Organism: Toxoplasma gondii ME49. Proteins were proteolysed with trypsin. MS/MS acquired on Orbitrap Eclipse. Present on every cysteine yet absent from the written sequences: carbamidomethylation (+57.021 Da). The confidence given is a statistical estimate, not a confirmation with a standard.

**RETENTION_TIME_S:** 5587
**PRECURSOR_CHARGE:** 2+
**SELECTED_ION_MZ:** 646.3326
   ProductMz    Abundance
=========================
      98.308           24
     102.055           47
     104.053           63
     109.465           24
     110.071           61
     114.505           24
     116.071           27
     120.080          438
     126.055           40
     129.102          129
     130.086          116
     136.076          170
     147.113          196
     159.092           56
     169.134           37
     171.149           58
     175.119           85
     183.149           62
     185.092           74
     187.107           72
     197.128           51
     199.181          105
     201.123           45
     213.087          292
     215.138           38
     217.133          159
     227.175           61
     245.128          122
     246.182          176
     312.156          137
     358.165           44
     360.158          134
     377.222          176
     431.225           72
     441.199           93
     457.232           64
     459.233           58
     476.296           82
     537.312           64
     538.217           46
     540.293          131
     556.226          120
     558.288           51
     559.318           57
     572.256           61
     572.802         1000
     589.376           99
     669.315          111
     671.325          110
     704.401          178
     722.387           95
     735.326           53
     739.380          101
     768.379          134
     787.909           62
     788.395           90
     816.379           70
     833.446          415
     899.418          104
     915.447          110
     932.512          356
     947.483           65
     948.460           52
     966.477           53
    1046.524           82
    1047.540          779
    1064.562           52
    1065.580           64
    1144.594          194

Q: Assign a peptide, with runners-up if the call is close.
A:
1. FPDVEDLVMVK (very strong, 99%)

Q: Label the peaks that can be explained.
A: 102.055 (imm. E), 104.053 (imm. M), 120.080 (imm. F), 129.102 (y1-H2O), 130.086 (y1-NH3), 147.113 (y1), 185.092 (int(PD-CO)), 213.087 (int(PD)), 217.133 (a2), 245.128 (b2), 246.182 (y2), 312.156 (int(PDV)), 360.158 (b3), 377.222 (y3), 441.199 (int(PDVE)), 457.232 (int(VEDL)), 476.296 (y4), 556.226 (int(PDVED)), 572.802 (y10++), 589.376 (y5), 669.315 (int(PDVEDL)), 704.401 (y6), 816.379 (b7), 833.446 (y7), 915.447 (b8), 932.512 (y8), 1047.540 (y9), 1144.594 (y10)

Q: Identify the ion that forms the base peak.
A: m/z 572.802 represents y10++, namely the last 10 residues (PDVEDLVMVK), charge 2+.

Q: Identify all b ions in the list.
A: b2, b3, b7 and b8.

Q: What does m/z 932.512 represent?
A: m/z 932.512 is identified as y8, representing the last 8 residues (VEDLVMVK), charge 1+.

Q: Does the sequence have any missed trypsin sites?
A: Count: 0.